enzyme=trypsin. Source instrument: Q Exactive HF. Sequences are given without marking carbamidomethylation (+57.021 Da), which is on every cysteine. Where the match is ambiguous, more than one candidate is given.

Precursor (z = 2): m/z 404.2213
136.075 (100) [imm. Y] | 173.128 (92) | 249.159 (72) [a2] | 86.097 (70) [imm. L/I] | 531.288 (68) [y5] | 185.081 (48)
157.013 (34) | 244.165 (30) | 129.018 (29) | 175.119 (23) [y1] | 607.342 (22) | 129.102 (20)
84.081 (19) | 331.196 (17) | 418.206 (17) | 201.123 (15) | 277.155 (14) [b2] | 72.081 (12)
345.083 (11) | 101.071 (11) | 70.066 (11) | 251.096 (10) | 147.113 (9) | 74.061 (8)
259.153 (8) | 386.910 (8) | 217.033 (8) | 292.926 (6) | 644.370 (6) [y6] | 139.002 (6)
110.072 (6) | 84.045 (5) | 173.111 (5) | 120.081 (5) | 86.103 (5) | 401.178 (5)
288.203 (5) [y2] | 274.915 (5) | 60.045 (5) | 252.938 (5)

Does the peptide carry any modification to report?
No, nothing to report.

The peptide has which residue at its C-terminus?
Arginine [R].

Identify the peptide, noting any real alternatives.
YLADGIR
Certainty: probable, 95%

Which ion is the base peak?
The ion observed at m/z 136.075 is imm. Y. It represents the immonium ion of tyrosine.

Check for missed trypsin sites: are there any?
Zero missed sites.

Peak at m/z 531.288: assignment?
The m/z 531.288 peak is y5, meaning the last 5 residues (ADGIR), charge 1+.

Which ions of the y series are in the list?
y1, y2, y5 and y6.